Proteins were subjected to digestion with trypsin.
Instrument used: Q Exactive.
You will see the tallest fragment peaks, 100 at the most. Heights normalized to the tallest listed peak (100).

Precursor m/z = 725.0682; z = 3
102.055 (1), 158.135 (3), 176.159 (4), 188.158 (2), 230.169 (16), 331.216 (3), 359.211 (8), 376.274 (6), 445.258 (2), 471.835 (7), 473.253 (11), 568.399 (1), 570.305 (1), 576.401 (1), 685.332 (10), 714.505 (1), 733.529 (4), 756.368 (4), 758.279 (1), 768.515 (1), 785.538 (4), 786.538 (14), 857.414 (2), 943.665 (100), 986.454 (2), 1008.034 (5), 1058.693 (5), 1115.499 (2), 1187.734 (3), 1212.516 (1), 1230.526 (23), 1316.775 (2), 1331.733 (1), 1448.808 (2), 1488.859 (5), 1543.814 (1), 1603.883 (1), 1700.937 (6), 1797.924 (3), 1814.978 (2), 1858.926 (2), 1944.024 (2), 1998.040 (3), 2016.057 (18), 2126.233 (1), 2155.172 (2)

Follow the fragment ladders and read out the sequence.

The precursor has m/z 725.0682 and charge 3+, which gives a neutral mass of 2172.183 Da.

y series, C-terminal residue first, counted from water plus a proton (19.018):
y1 376.274: +357.256 = K(+229.16)
y2 733.529: +357.255 = K(+229.16)
y4 943.665: +210.136 = perhaps L/I + P (order unknown)
y5 1058.693: +115.028 = D
y6 1187.734: +129.041 = E
y7 1316.775: +129.041 = E
y9 1488.859: +172.084 = perhaps A + T (order unknown)
y10 1603.883: +115.024 = D
y11 1700.937: +97.054 = P
y12 1814.978: +114.041 = N
Gap between the last y ion and the whole peptide (MH+): 358.21 = E with the terminal +229.16

From the N-terminus, the b series, with one proton (1.007) as its origin:
b1 359.211: +358.204 = E with the terminal +229.16
b2 473.253: +114.042 = N
b3 570.305: +97.052 = P
b4 685.332: +115.027 = D
b5 756.368: +71.036 = A
b6 857.414: +101.046 = T
b7 986.454: +129.040 = E
b8 1115.499: +129.045 = E
b9 1230.526: +115.027 = D
b? 1797.924: +567.398 = unidentified residues
Subtract the last b ion from the whole peptide (MH+, less water): 357.26 = K(+229.16)

Result: [TMT6plex]-ENPDATEED(210.136 Da)K[TMT6plex]K[TMT6plex], incomplete where a mass is shown.

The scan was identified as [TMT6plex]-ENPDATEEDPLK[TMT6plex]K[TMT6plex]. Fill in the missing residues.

The gap of 210.136 is PL, calculated 210.137.
Total: 2172.188 Da calculated, 2172.183 Da from the precursor.

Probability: 99%
Ions assigned: 102.055 -> imm. E | 230.169 -> cleaved tag | 331.216 -> a1 | 359.211 -> b1 | 376.274 -> y1 | 445.258 -> a2 | 473.253 -> b2 | 568.399 -> PLK[TMT6plex] internal | 570.305 -> b3 | 685.332 -> b4 | 733.529 -> y2 | 756.368 -> b5 | 857.414 -> b6 | 943.665 -> y4 | 986.454 -> b7 | 1058.693 -> y5 | 1115.499 -> b8 | 1187.734 -> y6 | 1212.516 -> b9-H2O | 1230.526 -> b9 | 1316.775 -> y7 | 1488.859 -> y9 | 1603.883 -> y10 | 1700.937 -> y11 | 1797.924 -> b12 | 1814.978 -> y12